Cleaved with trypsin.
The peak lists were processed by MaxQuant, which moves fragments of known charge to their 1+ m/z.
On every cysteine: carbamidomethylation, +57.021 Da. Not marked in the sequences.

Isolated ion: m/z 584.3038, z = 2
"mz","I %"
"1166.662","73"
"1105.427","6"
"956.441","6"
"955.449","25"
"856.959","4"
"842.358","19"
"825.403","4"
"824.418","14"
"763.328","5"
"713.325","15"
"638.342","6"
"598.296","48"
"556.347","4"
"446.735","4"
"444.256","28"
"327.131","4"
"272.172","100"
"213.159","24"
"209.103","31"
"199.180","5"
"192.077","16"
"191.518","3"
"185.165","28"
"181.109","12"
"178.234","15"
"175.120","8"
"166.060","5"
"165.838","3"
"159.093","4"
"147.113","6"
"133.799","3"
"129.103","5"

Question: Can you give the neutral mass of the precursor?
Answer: From (m/z − 1.00728) × 2 we get 1166.593 Da.

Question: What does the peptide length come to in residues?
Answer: 10 residues.

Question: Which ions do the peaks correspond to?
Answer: 175.120 y1, 272.172 y2, 598.296 y5, 713.325 y6, 842.358 y7, 955.449 y8, 213.159 b2, 185.165 a2, 327.131 int(DPN)

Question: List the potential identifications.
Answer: VLLEDPNDPR
Probability: 99%

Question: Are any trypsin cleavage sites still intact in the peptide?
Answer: There are none.

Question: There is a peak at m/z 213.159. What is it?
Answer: Ion: b2. m/z: 213.159. Corresponds to the first 2 residues (VL), charge 1+.

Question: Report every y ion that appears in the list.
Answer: y1, y2, y5, y6, y7 and y8.

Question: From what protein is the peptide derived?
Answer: GTP-binding protein 2 (LOC118281152, A0A9R0F0S0, Spodoptera frugiperda), residues 776 to 785 (not unique: other genes encoding it, 2).